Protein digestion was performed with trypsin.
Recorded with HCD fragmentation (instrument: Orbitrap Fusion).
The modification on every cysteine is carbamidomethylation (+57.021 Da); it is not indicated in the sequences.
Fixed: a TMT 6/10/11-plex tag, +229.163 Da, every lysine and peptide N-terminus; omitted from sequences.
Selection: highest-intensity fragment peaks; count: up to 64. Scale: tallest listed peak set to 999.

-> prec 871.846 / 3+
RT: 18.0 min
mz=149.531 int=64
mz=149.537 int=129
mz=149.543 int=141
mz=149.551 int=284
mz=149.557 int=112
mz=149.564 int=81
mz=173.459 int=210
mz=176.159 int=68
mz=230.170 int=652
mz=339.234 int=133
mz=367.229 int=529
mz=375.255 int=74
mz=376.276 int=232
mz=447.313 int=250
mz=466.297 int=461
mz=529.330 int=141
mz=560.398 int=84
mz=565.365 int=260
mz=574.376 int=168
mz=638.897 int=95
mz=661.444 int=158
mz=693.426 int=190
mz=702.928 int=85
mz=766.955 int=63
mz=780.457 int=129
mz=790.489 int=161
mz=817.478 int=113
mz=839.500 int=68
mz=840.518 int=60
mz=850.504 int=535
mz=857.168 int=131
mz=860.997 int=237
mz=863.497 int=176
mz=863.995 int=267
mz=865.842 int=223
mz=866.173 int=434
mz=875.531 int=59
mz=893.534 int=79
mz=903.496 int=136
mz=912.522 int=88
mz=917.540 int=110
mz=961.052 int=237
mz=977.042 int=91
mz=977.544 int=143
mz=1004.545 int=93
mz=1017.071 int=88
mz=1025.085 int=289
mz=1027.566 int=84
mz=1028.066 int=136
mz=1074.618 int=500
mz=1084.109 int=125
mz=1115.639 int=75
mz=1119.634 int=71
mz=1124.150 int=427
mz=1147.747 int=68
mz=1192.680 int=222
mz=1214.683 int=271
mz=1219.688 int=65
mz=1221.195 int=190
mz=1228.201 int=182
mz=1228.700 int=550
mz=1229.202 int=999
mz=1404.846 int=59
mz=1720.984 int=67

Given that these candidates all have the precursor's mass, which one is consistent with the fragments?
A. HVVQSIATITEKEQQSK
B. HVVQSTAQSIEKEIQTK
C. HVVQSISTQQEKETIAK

Option C, HVVQSISTQQEKETIAK.

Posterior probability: 99%
Labelled peaks:
y1	376.276
y2	447.313
y3	560.398
y4	661.444
y5	790.489
y6	1147.747
y6^2	574.376
y7^2	638.897
y8	1404.846
y8^2	702.928
y9^2	766.955
y10^2	817.478
y11	1720.984
y11^2	860.997
y12^2	917.540
y13^2	961.052
y14^2	1025.085
y15^2	1074.618
y16^2	1124.150
b1	367.229
b2	466.297
b3	565.365
b4	693.426
b5	780.457
b6	893.534
b12^2	912.522
b13^2	977.042
b14^2	1027.566
b15^2	1084.109
b16^2	1119.634
y16-NH3^2	1115.639
b6-H2O	875.531
a1	339.234
precursor-H2O^3	865.842
precursor-NH3^3	866.173
cleaved tag	230.170
b13^2 isotope	977.544
b14^2 isotope	1028.066